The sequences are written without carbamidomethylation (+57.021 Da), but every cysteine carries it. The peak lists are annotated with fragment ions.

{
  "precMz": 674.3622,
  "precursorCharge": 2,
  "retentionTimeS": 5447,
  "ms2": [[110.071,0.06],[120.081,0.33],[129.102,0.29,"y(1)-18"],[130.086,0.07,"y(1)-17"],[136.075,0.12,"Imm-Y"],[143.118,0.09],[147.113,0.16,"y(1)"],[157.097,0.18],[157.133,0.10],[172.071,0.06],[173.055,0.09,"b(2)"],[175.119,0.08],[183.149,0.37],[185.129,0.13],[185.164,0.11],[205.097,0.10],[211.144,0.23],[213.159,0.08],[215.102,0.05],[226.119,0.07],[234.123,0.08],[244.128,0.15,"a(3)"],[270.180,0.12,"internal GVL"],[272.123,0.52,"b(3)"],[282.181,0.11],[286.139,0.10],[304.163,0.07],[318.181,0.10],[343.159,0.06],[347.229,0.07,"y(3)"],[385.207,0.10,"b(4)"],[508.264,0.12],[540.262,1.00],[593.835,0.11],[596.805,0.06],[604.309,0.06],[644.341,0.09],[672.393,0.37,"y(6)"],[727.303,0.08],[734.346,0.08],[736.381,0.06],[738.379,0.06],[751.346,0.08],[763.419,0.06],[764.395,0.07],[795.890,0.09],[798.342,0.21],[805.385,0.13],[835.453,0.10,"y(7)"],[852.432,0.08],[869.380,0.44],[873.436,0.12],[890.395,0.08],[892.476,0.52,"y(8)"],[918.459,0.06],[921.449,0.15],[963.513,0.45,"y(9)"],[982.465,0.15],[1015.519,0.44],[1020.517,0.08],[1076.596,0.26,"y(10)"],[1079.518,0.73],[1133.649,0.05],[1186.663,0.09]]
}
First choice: N[Deamidated]GVLAGYPLDSLK
Assignment confidence: 0.98
Chemical formula: C61H98N14O20
Calculated mass: 1346.7082 Da
Explained intensity: 31%
Bond coverage: 8 of 12
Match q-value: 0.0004
Precursor neutral mass: 1346.710 Da
Residues the ladder does not order: N1-G2, P8-D10, S11-L12

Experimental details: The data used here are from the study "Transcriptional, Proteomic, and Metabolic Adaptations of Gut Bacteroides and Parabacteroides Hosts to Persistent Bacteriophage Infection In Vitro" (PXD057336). The study asks how gut Bacteroides and Parabacteroides hosts adapt to persistent phage infection (crAss-like and other phages), allowing phage and host to coexist. Four phage-host pairs were serially co-cultured with phage, or without phage as controls, for 5 days in FAB medium, with 4 biological replicates each. Cell pellets and culture supernatants were collected at mid-log phase on day 5 for proteomics. Digestion was done with trypsin. Instrument: Orbitrap Exploris 480 (fragmentation by HCD).